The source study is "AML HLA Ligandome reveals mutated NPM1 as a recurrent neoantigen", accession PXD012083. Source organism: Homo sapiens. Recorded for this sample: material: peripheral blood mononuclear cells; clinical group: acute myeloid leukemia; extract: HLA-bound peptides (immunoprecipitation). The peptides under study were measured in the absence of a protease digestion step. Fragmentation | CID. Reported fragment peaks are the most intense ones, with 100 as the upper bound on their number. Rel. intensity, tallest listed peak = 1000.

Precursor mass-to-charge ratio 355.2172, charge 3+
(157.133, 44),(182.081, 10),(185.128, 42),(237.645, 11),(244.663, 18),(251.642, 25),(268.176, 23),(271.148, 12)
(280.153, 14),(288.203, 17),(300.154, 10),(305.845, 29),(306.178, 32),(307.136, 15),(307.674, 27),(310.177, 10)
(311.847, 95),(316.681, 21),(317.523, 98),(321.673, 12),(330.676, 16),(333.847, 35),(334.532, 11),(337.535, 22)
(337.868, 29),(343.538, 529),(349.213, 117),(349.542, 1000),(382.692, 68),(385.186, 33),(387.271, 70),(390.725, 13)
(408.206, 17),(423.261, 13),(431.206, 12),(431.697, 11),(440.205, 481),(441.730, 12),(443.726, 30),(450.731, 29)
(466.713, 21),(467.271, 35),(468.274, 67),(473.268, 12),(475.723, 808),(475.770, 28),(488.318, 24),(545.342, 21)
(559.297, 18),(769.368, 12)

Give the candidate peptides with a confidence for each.
KRFSGTVRL
ID confidence: very strong

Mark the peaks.
m/z 244.663: y(4)++
m/z 251.642: b(4)-NH3++
m/z 268.176: b(2)-NH3
m/z 280.153: b(5)-NH3++
m/z 288.203: y(2)
m/z 330.676: b(6)-NH3++
m/z 349.213: precursor-H2O+++
m/z 349.542: precursor-NH3+++
m/z 387.271: y(3)
m/z 468.274: y(8)++
m/z 488.318: y(4)
m/z 545.342: y(5)
m/z 559.297: b(5)-NH3

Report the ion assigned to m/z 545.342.
The peak at m/z 545.342 is assigned to y(5), which represents the last 5 residues (GTVRL), charge 1+.

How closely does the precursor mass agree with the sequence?
theoretical_mz=355.2172; error=0.0 ppm.